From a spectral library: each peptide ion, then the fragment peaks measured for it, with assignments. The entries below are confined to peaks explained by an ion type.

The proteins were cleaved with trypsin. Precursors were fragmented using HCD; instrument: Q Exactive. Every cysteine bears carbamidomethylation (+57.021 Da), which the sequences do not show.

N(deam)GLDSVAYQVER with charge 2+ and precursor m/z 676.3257
-----
[136.076,17%] imm. Y
[173.056,4%] b2
[175.120,19%] y1
[201.124,14%] LD-CO internal
[229.119,14%] LD internal
[258.145,12%] a3
[268.130,6%] b3-H2O
[286.141,12%] b3
[304.161,4%] y2
[401.166,20%] b4
[403.235,4%] y3
[470.189,4%] b5-H2O
[531.290,21%] y4
[569.257,5%] b6-H2O
[694.352,48%] y5
[765.390,100%] y6
[864.459,29%] y7
[951.503,38%] y8
[1066.522,41%] y9
-----
ID confidence: 99%

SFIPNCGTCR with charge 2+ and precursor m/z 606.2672
-----
[120.081,2%] imm. F
[175.119,2%] y1
[207.112,29%] a2
[212.103,5%] PN internal
[235.107,32%] b2
[335.149,1%] y2
[348.190,2%] b3
[372.133,2%] PNC internal
[423.670,1%] y7-H2O++
[424.162,6%] y7-NH3++
[432.675,36%] y7++
[436.195,1%] y3
[489.218,4%] y8++
[493.218,7%] y4
[653.249,11%] y5
[750.263,3%] y6-NH3
[767.291,14%] y6
[846.332,1%] y7-H2O
[847.315,5%] y7-NH3
[864.343,100%] y7
[977.428,6%] y8
-----
ID confidence: 99%

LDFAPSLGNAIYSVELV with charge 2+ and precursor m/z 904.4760
-----
[120.081,65%] imm. F
[136.076,37%] imm. Y
[159.114,16%] SV-CO internal
[187.108,33%] SV internal
[201.124,13%] a2
[215.139,31%] EL-CO internal
[219.114,10%] FA internal
[225.123,8%] EL-H2O internal
[229.118,69%] b2
[231.170,87%] y2
[243.110,8%] GNA internal
[243.134,34%] EL internal
[316.151,39%] SVE internal
[334.140,32%] DFA internal
[342.202,34%] y3-H2O
[360.219,12%] y3
[376.188,100%] b3
[419.230,31%] a4
[447.226,46%] b4
[479.214,13%] YSVE internal
[540.280,41%] PSLGNA internal
[726.382,13%] b7-H2O
[744.398,14%] b7
[801.414,14%] b8
[915.453,14%] b9
[968.481,13%] b10-H2O
[986.506,54%] b10
[1099.582,48%] b11
[1244.646,14%] b12-H2O
[1262.632,14%] b12
[1331.659,35%] b13-H2O
-----
ID confidence: 99%

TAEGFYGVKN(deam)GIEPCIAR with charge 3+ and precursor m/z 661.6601
-----
[120.081,10%] imm. F
[136.076,21%] imm. Y
[145.098,88%] a2
[173.093,57%] b2
[175.120,14%] y1
[246.157,15%] y2
[285.193,7%] GVK internal
[302.135,6%] b3
[308.666,22%] y5++
[334.141,6%] EGF internal
[341.146,5%] b4-H2O
[359.242,16%] y3
[368.162,6%] GFY internal
[414.236,8%] KN(deam)GI internal
[425.185,9%] GFYG internal
[519.273,11%] y4
[579.803,20%] y10++
[599.296,5%] y5-NH3
[616.326,100%] y5
[657.849,11%] y12++
[739.380,21%] y13++
[745.369,23%] y6
[812.913,9%] y14++
[841.424,40%] y15++
[896.419,6%] b17-NH3++
[896.943,26%] y16-H2O++
[905.949,57%] y16++
[906.448,70%] y16++ M+1
[915.475,50%] y8
[941.468,14%] y17++
[1012.498,9%] y9-H2O
[1013.477,10%] y9-NH3
[1030.503,89%] y9
[1158.603,32%] y10
-----
ID confidence: 99%

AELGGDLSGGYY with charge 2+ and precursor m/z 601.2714
-----
[136.076,100%] imm. Y
[173.092,9%] a2
[182.081,50%] y1
[201.086,22%] b2
[278.114,6%] GGY internal
[314.174,3%] b3
[315.166,2%] LSGG internal
[343.162,11%] LGGD internal
[345.144,11%] y2
[365.145,5%] SGGY internal
[525.231,2%] b6-H2O
[543.246,7%] b6
[656.329,3%] b7
[839.382,3%] b10-H2O
[857.401,6%] b10
-----
ID confidence: 99%